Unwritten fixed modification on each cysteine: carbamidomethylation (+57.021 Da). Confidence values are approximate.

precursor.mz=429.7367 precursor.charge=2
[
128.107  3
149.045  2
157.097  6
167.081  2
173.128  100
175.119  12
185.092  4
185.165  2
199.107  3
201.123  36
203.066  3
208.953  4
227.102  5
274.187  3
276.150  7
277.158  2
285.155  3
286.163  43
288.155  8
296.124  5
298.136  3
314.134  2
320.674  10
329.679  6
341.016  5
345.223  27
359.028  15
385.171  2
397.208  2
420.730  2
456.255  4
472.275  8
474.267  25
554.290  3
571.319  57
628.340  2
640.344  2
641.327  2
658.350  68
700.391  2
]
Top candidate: SLSPEAVR
Assignment confidence: 0.99
Mods: none; Molecular formula: C36H63N11O13; Explained intensity: 88%; Organism: Homo sapiens; Observed mass: 857.459 Da; Order taken from the database: S1-L2
Identified fragments:
[
128.107  3 "?"
149.045  2 "?"
157.097  6 "int(SP-CO)"
167.081  2 "int(SP-H2O)"
173.128  100 "a_2+"
175.119  12 "y_1+"
185.092  4 "int(SP)"
185.165  2 "?"
199.107  3 "int(PE-CO)"
201.123  36 "b_2+"
203.066  3 "?"
208.953  4 "?"
227.102  5 "int(PE)"
274.187  3 "y_2+"
276.150  7 "?"
277.158  2 "y_5-H2O++"
285.155  3 "?"
286.163  43 "y_5++"
288.155  8 "b_3+"
296.124  5 "int(SPE-H2O)"
298.136  3 "?"
314.134  2 "int(SPE)"
320.674  10 "y_6-H2O++"
329.679  6 "y_6++"
341.016  5 "?"
345.223  27 "y_3+"
359.028  15 "?"
385.171  2 "int(SPEA)"
397.208  2 "int(PEAV)"
420.730  2 "p-H2O++"
456.255  4 "y_4-H2O+"
472.275  8 "?"
474.267  25 "y_4+"
554.290  3 "y_5-NH3+"
571.319  57 "y_5+"
628.340  2 "?"
640.344  2 "y_6-H2O+"
641.327  2 "y_6-NH3+"
658.350  68 "y_6+"
700.391  2 "?"
]

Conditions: The specimen is from Homo sapiens. Spectra were acquired by HCD fragmentation.